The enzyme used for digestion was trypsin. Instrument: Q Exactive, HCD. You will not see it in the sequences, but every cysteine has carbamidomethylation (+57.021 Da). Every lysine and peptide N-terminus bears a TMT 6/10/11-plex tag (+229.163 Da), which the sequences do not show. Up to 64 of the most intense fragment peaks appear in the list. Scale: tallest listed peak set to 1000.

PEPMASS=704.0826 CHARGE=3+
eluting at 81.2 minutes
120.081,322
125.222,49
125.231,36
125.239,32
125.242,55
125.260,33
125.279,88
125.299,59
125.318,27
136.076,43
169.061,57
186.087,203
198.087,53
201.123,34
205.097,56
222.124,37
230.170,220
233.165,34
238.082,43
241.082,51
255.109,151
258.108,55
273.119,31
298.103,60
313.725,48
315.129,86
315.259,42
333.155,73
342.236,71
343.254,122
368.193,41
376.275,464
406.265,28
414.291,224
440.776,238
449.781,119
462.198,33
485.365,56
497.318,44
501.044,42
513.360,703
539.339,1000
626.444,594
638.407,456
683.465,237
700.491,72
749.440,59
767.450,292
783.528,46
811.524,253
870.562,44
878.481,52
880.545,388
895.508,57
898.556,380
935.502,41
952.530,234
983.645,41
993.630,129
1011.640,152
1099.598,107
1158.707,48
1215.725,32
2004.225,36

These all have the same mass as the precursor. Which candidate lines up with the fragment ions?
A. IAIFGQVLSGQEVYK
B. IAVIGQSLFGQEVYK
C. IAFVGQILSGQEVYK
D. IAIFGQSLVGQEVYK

Option B, IAVIGQSLFGQEVYK. Compare the matched b and y ions: 10 for A, 17 for B, 10 for C and 10 for D.

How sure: 99%
Fragment annotation: {"120.081": "Imm-F", "136.076": "Imm-Y", "186.087": "int(GQ)", "201.123": "int(SL)", "205.097": "int(FG)", "230.170": "tag ion", "255.109": "int(GQS-H2O)", "258.108": "int(QE)", "273.119": "int(GQS)", "315.129": "int(GQE)", "315.259": "a1", "333.155": "int(FGQ)", "343.254": "b1", "376.275": "y1", "414.291": "b2", "462.198": "int(FGQE)", "485.365": "a3", "513.360": "b3", "539.339": "y2", "626.444": "b4", "638.407": "y3", "683.465": "b5", "749.440": "y4-H2O", "767.450": "y4", "783.528": "a6", "811.524": "b6", "870.562": "a7", "878.481": "y5-NH3", "880.545": "b7-H2O", "895.508": "y5", "898.556": "b7", "935.502": "y6-NH3", "952.530": "y6", "983.645": "a8", "993.630": "b8-H2O", "1011.640": "b8", "1099.598": "y7", "1158.707": "b9", "1215.725": "b10"}